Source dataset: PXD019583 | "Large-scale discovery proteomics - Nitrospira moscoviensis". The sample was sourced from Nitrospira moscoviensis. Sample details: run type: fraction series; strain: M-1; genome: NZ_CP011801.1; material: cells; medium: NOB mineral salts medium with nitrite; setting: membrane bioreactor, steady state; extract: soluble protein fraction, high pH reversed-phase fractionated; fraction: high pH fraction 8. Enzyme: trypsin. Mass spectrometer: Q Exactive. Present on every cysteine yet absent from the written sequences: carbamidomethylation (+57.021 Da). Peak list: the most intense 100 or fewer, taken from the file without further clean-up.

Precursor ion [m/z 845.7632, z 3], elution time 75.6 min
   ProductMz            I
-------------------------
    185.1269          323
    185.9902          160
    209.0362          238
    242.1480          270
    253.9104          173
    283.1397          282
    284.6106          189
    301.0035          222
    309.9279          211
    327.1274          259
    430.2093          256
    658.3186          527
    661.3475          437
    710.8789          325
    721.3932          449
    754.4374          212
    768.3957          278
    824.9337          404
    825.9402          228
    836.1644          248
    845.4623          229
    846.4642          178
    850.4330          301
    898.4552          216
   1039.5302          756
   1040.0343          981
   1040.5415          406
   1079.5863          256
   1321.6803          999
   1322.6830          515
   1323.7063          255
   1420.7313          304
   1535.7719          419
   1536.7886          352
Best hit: LAGSEPANFLDVGGGATKETVAAGFR
How sure: fairly high, 90%
Competing matches: n/a
PTMs: none | Precursor error: -3.4 ppm | Intensity explained: 73% | Precursor neutral mass: 2534.268 Da | Stretches of unproven order: L1-A2, S4-E5, P6-N8, G13-A16, T17-K18, T20-R26
Labelled peaks: 721.3932 -> y(7), 850.4330 -> y(8), 1079.5863 -> y(10), 1321.6803 -> y(14), 661.3475 -> y(14)²⁺, 1420.7313 -> y(15), 710.8789 -> y(15)²⁺, 1535.7719 -> y(16), 768.3957 -> y(16)²⁺, 824.9337 -> y(17)²⁺, 898.4552 -> y(18)²⁺, 1039.5302 -> y(21)²⁺, 185.1269 -> b(2), 242.1480 -> b(3), 283.1397 -> internal-PAN, 430.2093 -> internal-PANF, 658.3186 -> internal-PANFLD, 1040.0343 -> y(21)²⁺ isotope, 1040.5415 -> y(21)²⁺ 2nd isotope, 1322.6830 -> y(14) isotope